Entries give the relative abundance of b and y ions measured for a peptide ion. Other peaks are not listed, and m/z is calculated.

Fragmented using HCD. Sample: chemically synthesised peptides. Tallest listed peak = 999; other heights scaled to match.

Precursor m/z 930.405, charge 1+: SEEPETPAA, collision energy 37
161.092	103	y2+
217.082	468	b2+
258.145	999	y3+
346.124	184	b3+
359.193	303	y4+
443.177	58	b4+
572.220	33	b5+
585.288	59	y6+
673.268	26	b6+

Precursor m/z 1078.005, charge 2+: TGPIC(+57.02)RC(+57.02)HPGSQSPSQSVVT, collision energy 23
685.345	57	b6+
717.378	77	y7+
804.410	63	y8+
875.891	164	b16++
893.902	86	y16++
919.407	107	b17++
968.941	430	b18++
982.435	469	b8+
1018.475	999	b19++
1027.481	71	y19++
1136.509	60	b10+
1173.575	306	y12+
1351.599	92	b12+
1438.631	76	b13+

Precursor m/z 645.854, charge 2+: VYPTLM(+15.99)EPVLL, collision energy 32
132.102	417	y1+
245.186	999	y2+
263.139	289	b2+
441.307	158	y4+
574.324	70	b5+
721.359	165	b6+
850.401	508	b7+
947.454	134	b8+
1046.523	409	b9+
1159.607	56	b10+

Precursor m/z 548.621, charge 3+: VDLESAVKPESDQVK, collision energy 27
147.113	166	y1+
215.103	350	b2+
328.187	106	b3+
374.240	41	y3+
401.701	59	y7++
457.229	81	b4+
465.748	96	y8++
550.801	124	y10++
576.299	36	y5+
594.317	803	y11++
615.298	75	b6+
658.838	601	y12++
714.367	34	b7+
715.380	999	y13++
772.894	813	y14++
802.394	307	y7+
930.489	85	y8+
1029.557	41	y9+

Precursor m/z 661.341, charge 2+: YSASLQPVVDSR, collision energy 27
175.119	8	y1+
251.103	70	b2+
262.151	125	y2+
322.140	23	b3+
336.687	9	y6++
377.178	55	y3+
400.717	11	y7++
409.172	55	b4+
457.259	7	y8++
476.246	64	y4+
500.775	5	y9++
522.256	49	b5+
536.293	17	y10++
575.315	21	y5+
579.809	7	y11++
650.314	79	b6+
672.367	999	y6+
747.367	3	b7+
800.426	340	y7+
846.436	5	b8+
913.510	136	y8+
945.504	6	b9+
1000.542	146	y9+
1060.531	5	b10+
1071.579	100	y10+
1158.611	36	y11+